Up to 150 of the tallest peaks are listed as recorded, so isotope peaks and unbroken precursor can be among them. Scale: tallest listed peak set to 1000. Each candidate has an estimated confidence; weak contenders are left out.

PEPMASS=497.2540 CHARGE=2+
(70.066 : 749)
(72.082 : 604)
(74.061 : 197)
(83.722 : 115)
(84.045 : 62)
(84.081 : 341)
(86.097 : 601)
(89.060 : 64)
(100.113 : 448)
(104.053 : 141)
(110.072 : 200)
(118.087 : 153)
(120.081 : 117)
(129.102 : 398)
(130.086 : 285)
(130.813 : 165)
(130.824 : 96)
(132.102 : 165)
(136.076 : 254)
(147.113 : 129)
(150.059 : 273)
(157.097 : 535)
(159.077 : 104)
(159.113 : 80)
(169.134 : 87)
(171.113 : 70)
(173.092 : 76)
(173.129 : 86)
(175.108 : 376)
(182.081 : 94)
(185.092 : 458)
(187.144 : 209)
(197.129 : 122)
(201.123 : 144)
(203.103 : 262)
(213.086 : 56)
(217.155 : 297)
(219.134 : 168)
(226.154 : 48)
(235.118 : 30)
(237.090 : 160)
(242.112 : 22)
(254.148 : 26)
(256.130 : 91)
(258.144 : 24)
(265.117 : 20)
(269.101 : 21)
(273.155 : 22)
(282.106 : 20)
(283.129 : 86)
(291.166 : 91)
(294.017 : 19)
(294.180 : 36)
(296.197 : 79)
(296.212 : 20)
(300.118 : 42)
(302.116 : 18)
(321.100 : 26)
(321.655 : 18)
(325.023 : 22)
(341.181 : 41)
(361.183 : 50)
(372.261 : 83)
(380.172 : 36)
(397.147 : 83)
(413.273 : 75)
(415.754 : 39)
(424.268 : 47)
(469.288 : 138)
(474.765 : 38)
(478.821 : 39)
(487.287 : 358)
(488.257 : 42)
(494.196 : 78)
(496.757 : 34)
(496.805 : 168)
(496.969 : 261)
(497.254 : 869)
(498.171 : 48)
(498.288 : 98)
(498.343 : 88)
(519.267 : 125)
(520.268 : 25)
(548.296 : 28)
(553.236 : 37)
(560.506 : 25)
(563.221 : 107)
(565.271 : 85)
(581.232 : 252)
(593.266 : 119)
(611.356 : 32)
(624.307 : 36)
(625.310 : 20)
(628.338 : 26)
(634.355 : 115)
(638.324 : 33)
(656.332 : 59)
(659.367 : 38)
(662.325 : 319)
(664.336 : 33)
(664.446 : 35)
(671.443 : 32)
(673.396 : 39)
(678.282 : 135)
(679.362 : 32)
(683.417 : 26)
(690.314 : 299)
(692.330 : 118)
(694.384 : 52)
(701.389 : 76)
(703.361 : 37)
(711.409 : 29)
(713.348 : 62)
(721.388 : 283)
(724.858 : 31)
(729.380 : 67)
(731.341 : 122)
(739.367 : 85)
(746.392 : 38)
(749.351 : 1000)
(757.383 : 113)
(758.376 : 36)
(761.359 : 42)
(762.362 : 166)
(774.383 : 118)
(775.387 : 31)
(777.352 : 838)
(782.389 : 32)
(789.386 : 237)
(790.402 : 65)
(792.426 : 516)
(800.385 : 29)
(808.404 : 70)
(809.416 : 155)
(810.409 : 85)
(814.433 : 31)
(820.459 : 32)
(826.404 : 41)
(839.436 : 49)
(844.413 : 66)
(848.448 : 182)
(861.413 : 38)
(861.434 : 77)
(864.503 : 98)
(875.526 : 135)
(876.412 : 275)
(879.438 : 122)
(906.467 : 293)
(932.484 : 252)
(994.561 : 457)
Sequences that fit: {"SPDGSHPVVV": "99%"}
Elemental formula: C43H68N12O15
Theoretical neutral mass: 992.4927 Da
Matched intensity: 30%
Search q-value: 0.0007
Protein match: Krueppel-like factor 4 (KLF4, O43474)
Protein's organism: Homo sapiens
Precursor neutral mass: 992.493 Da
Ions assigned: 118.087 y1+, 217.155 y2+, 413.273 y4+, 694.384 y7+, 809.416 y8+, 906.467 y9+, 185.092 b2+, 300.118 b3+, 581.232 b6+, 678.282 b7+, 777.352 b8+, 876.412 b9+, 282.106 b3-H2O+, 563.221 b6-H2O+, 380.172 b8-H2O++, 157.097 a2+, 553.236 a6+, 497.254 parent++, 296.197 internal-PVV, 397.147 internal-DGSH, 494.196 internal-PDGSH, 70.066 immonium P, 72.082 immonium V, 110.072 immonium H

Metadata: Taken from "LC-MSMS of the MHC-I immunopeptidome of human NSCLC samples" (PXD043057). Sample organism: Homo sapiens. Sample details: material: lung tumor tissue; clinical group: non-small cell lung carcinoma; extract: MHC class I immunoprecipitation (W6/32), eluted peptides. A protease was not used on the sample before the peptides were measured. Mass spectrometer: orbitrap.